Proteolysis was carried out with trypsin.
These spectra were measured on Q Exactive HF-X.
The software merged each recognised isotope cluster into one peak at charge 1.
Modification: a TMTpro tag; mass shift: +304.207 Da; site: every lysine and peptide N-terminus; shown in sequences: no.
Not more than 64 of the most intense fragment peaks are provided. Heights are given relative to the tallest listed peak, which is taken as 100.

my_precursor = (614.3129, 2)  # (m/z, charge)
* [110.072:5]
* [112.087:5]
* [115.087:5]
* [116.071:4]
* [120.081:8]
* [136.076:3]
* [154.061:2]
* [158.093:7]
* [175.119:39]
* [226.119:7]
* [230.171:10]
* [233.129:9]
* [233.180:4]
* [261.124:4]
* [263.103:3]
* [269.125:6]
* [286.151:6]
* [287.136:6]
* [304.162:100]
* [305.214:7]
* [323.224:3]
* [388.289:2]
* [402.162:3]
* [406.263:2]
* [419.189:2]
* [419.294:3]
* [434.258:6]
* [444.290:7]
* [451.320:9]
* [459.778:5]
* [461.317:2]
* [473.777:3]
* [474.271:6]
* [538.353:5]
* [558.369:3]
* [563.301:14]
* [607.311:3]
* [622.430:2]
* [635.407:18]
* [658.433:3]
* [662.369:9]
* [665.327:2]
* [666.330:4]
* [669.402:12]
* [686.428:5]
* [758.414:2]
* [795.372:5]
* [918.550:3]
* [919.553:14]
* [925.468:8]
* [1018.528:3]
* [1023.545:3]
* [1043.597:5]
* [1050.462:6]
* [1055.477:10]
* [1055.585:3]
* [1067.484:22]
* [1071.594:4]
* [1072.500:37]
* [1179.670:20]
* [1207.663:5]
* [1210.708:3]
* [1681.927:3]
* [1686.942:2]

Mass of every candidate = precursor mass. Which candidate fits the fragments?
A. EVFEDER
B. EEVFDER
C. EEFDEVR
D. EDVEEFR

B, EEVFDER.

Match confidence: 99%
Peak assignments:
- 175.119: y1
- 304.162: y2
- 419.189: y3
- 665.327: y5
- 434.258: b1
- 563.301: b2
- 662.369: b3
- 158.093: y1-NH3
- 286.151: y2-H2O
- 287.136: y2-NH3
- 402.162: y3-NH3
- 406.263: a1
- 112.087: immonium R-NH3
- 120.081: immonium F
- 305.214: cleaved tag